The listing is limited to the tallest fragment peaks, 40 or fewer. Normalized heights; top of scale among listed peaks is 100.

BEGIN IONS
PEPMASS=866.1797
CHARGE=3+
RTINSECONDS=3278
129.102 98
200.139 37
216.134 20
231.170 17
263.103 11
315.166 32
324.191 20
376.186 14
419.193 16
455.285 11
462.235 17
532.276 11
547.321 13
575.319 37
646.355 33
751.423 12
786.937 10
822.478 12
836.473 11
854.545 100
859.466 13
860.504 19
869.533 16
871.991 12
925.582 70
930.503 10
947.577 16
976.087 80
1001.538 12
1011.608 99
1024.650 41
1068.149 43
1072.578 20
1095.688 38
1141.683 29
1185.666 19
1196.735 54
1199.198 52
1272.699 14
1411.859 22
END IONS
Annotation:
m/z 200.139: b2
m/z 216.134: internal SK
m/z 263.103: internal DF
m/z 315.166: b3
m/z 376.186: internal DFL
m/z 462.235: b4
m/z 547.321: a5
m/z 575.319: b5
m/z 646.355: b6
m/z 751.423: b16 2+
m/z 786.937: b17 2+
m/z 836.473: b18 2+
m/z 854.545: y7
m/z 859.466: b9
m/z 860.504: precursor-NH3 3+
m/z 869.533: y17 2+
m/z 871.991: b19 2+
m/z 925.582: y8
m/z 930.503: b10
m/z 947.577: y19 2+
m/z 976.087: y20 2+
m/z 1001.538: b11
m/z 1011.608: y21 2+
m/z 1024.650: y9
m/z 1068.149: y22 2+
m/z 1072.578: b12
m/z 1095.688: y10
m/z 1141.683: y23 2+
m/z 1185.666: b13
m/z 1196.735: y11
m/z 1199.198: y24 2+
m/z 1272.699: b14
m/z 1411.859: y13
Possible sequences:
1. AKDFLAGGVAAAISKTAVAPIERVKL [firm]
PTMs: none
Error: +2.3 ppm
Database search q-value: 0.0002
Organism: Homo sapiens

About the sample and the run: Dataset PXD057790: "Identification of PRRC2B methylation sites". Sample source (organism): Homo sapiens. Experimental condition: strain: HEK 293T; extract: chymotrypsin digest. Proteins were proteolysed with chymotrypsin. Fragment spectra were generated by HCD and measured on Q Exactive.